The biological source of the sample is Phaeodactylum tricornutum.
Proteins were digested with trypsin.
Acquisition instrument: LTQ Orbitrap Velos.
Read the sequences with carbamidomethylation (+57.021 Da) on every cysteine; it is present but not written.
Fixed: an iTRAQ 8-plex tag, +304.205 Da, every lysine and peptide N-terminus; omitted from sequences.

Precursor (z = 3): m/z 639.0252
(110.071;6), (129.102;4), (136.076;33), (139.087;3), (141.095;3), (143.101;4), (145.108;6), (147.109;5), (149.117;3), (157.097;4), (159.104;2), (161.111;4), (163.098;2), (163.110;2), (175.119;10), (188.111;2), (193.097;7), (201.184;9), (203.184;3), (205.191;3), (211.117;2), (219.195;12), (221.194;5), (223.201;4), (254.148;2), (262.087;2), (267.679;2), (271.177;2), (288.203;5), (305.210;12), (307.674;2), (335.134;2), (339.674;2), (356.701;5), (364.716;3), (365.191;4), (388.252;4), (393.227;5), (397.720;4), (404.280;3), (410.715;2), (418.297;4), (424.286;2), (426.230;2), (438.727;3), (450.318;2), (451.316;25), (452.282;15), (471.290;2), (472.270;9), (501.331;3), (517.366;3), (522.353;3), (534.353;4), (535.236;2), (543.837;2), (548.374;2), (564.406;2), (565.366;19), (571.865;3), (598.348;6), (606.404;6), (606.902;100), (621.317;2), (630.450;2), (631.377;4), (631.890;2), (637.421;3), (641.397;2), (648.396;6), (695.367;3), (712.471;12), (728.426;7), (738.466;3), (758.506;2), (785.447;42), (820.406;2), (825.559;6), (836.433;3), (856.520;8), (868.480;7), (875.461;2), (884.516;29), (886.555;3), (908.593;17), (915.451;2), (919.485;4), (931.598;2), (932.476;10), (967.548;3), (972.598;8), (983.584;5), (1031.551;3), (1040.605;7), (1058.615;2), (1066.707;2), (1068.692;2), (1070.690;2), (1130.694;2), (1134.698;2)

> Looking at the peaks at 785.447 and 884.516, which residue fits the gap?
For a gap of 99.069, the match is valine (V), with residue mass 99.068.

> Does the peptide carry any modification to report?
Yes. To report: oxidation on M10.

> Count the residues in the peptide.
Peptide length = 11 residues.

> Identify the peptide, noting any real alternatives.
1) FLYGVVGYNM(ox)K (prob. 99%)

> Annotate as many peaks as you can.
451.316 [y1], 598.348 [y2], 356.701 [y3²⁺], 875.461 [y4], 932.476 [y5], 1031.551 [y6], 452.282 [b1], 565.366 [b2], 728.426 [b3], 785.447 [b4], 884.516 [b5], 983.584 [b6], 1040.605 [b7], 534.353 [y2-CH4SO], 648.396 [y3-CH4SO], 695.367 [y3-NH3], 868.480 [y5-CH4SO], 915.451 [y5-NH3], 967.548 [y6-CH4SO], 424.286 [a1], 856.520 [a5], 335.134 [GYN internal], 136.076 [immonium Y], 305.210 [cleaved tag]

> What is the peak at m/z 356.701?
The peak at m/z 356.701 is the ion y3²⁺, which here means the last 3 residues (NMK), charge 2+.